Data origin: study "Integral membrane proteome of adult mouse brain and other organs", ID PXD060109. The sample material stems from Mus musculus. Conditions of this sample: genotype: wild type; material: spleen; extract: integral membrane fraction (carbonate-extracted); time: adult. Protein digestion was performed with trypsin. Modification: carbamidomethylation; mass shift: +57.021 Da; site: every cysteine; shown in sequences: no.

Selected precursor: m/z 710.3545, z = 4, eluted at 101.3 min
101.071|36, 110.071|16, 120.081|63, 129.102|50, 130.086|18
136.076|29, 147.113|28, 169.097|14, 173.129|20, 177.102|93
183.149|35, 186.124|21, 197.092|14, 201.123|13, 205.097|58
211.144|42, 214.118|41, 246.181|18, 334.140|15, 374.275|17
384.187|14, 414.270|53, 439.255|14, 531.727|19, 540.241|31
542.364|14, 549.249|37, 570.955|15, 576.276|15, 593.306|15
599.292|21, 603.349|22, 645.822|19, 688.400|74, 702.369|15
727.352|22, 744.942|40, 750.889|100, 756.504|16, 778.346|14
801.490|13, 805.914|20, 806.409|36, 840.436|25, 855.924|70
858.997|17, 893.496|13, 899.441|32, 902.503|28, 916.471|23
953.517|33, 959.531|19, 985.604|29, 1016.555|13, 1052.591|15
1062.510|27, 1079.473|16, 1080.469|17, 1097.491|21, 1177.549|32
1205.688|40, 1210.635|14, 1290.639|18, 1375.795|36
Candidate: QDLHVSDSQSLQPLLDCGDNEIKVK (strong, 90%)
Modified residues: only the fixed ones; Precursor error: +0.8 ppm; Explained intensity: 36%; Bonds covered: 11 of 24; Precursor neutral mass: 2837.389 Da; Residues the ladder does not order: Q1-V5, S6-S10, L11-Q12, G18-I22
Interpreted peaks: 101.071 [a1] | 110.071 [Imm-H] | 129.102 [y1-H2O] | 130.086 [y1-NH3] | 147.113 [y1] | 246.181 [y2] | 374.275 [y3] | 439.255 [int(PLLD)] | 540.241 [b10-H2O 2+] | 549.249 [b10 2+] | 576.276 [b5-NH3] | 593.306 [b5] | 645.822 [y11 2+] | 702.369 [y12 2+] | 750.889 [y13 2+] | 778.346 [b7-NH3] | 805.914 [y14-H2O 2+] | 806.409 [y14-NH3 2+] | 902.503 [y8] | 1062.510 [y9] | 1079.473 [b10-H2O] | 1080.469 [b10-NH3] | 1097.491 [b10] | 1177.549 [y10] | 1290.639 [y11]